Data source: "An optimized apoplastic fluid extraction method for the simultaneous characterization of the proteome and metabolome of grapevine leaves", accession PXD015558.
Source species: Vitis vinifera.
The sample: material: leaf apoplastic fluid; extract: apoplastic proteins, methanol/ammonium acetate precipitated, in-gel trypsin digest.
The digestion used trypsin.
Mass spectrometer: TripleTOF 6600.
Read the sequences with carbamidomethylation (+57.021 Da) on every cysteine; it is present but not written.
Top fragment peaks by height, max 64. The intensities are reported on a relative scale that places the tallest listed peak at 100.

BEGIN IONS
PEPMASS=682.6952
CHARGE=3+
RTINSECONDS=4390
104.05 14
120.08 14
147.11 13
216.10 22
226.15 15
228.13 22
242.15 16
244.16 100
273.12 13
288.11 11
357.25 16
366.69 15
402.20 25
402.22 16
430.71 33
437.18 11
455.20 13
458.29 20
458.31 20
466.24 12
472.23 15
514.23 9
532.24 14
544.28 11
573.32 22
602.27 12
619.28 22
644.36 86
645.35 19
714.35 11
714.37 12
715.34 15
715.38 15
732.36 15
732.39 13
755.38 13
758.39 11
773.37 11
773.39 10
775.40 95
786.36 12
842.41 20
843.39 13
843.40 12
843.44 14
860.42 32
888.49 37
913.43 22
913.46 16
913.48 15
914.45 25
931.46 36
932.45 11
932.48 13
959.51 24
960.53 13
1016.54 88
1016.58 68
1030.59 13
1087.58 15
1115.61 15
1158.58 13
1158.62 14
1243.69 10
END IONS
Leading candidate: TNGAGAFLAGAVGALMADTLPK
P(correct): 99%
Mods: none
Explained intensity: 65%
Backbone bonds with an ion: 17 of 21
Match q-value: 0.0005
Organism: Vitis vinifera
Observed mass: 2045.064 Da
Stretches of unproven order: T1-N2, A4-F7
Fragment ions: y2 244.16, y7 775.40, y10 1016.54, y6 644.36, y8 888.49, b11 931.46, b10 860.42, b11-17 914.45, y9 959.51, b7 619.28, b2 216.10, internal GAV 228.13, y5 573.32, y4 458.29, b10-18 842.41, y3 357.25, b11-18 913.46, internal LAG 242.15, y2-18 226.15, b8-17 715.34, b8 732.36, y11 1115.61, imm(F) 120.08, y18-17^2 843.44, imm(M) 104.05, b14 1158.58, y1 147.11, b3 273.12, b9-17 786.36, b10-17 843.40, b7-17 602.27, b11+i 932.45, internal ADT 288.11, b8-18 714.35, y13 1243.69